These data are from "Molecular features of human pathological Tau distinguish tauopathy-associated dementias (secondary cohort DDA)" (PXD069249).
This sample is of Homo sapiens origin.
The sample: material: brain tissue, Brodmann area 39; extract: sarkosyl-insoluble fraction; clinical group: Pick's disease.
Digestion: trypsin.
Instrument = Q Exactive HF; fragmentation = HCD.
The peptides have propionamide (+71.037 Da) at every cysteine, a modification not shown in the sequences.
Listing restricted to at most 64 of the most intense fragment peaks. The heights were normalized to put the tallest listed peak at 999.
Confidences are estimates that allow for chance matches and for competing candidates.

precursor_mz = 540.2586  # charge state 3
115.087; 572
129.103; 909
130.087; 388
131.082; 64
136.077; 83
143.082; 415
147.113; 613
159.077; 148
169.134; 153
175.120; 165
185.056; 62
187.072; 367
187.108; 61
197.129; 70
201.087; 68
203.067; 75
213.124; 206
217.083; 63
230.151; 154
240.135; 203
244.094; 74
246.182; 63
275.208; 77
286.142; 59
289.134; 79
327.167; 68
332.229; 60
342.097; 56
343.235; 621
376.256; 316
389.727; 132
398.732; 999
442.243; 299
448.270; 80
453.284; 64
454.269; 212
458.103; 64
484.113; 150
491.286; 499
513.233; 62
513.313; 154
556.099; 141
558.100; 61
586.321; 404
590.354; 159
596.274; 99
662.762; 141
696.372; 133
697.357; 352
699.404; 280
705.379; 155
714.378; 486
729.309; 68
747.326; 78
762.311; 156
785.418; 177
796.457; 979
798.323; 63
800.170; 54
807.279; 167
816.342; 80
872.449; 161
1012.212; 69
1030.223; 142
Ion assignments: y1 at 147.113 | y2 at 246.182 | y3 at 343.235 | y5 at 586.321 | y6 at 714.378 | y7 at 785.418 | y8 at 872.449 | y1-18 at 129.103 | y1-17 at 130.087 | y4-18 at 453.284 | y4-17 at 454.269 | y6-18 at 696.372 | y6-17 at 697.357 | b2-18 at 240.135 | b5-18 at 513.233 | b7-18 at 729.309 | b8-18 at 816.342 | a2 at 230.151
Call: EKGSETDSAQDQPVK
Posterior probability: 99%
Next best: none found
Mods: none
Formula: C65H107N19O29
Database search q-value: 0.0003
From protein: Glycylpeptide N-tetradecanoyltransferase 1 (NMT1, P30419)
Taxon: Homo sapiens
Order taken from the database: E1-D7, D11-Q12